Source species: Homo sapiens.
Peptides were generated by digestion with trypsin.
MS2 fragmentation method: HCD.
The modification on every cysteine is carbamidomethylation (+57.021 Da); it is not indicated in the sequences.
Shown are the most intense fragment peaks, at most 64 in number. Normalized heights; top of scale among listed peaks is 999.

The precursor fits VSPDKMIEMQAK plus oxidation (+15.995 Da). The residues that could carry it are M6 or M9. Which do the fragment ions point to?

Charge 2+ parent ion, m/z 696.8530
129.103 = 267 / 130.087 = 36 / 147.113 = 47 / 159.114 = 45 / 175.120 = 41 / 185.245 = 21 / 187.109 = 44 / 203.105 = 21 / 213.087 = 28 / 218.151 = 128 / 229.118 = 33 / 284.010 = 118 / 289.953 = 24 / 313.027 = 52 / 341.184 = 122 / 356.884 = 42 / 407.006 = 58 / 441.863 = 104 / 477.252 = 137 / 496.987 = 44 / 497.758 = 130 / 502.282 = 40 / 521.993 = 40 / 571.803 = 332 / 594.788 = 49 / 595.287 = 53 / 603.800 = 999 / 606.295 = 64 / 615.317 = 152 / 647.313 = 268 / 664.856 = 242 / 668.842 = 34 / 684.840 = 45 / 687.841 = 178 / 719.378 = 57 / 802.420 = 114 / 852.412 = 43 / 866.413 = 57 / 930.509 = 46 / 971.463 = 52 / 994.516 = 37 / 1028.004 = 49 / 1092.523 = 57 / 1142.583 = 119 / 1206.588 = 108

y(4) at 477.252, y(5) at 606.295 and y(6) at 719.378 can be explained by M6 but not by M9. M6 is the modified position, so the peptide reads VSPDKM[Oxidation]IEMQAK.

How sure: very high
Peak identities: y(1)-H2O 129.103, y(1)-NH3 130.087, y(1) 147.113, a(2) 159.114, b(2) 187.109, internal PD 213.087, y(2) 218.151, internal PDK 341.184, y(4) 477.252, y(8)++ 497.758, y(10)-CH4SO++ 571.803, y(10)-H2O++ 594.788, y(10)-NH3++ 595.287, y(10)++ 603.800, y(5) 606.295, y(11)-CH4SO++ 615.317, y(11)++ 647.313, precursor-H2O++ 687.841, y(6) 719.378, y(7)-CH4SO 802.420, y(7) 866.413, y(8)-CH4SO 930.509, y(8) 994.516, y(9)-NH3 1092.523, y(10) 1206.588